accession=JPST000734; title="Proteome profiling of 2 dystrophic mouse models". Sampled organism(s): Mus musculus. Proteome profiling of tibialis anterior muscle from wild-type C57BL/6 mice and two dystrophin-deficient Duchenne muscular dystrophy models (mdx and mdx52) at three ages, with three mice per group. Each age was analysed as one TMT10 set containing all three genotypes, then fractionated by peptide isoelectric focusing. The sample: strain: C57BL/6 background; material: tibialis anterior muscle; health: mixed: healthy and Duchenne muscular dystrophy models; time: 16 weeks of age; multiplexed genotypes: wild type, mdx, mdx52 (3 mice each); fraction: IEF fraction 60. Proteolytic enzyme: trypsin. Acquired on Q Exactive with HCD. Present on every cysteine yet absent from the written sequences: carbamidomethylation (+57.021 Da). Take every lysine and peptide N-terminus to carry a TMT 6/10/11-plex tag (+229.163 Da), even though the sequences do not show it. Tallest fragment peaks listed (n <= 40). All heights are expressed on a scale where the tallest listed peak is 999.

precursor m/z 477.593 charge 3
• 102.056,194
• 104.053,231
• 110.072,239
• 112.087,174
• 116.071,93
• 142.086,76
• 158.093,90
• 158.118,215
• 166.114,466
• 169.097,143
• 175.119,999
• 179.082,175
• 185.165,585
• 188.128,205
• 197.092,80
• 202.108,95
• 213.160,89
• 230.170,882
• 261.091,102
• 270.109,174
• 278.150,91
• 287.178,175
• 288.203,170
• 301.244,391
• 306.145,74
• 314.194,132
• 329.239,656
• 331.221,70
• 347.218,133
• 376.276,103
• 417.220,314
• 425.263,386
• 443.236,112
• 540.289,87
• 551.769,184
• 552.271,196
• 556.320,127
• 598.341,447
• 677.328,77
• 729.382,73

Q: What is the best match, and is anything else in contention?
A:
* VPGDMEIERR	0.99

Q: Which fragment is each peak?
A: 102.056 is imm E, 104.053 is imm M, 112.087 is imm R-NH3, 158.093 is y1-NH3, 166.114 is y2++, 175.119 is y1, 230.170 is tag ion, 261.091 is int. ME, 270.109 is int. PGD, 287.178 is y4++, 301.244 is a1, 314.194 is y2-NH3, 329.239 is b1, 331.221 is y2, 417.220 is y6++, 443.236 is y3-NH3, 551.769 is y9++, 552.271 is y9++ M+1, 556.320 is y4-NH3, 598.341 is b4, 729.382 is b5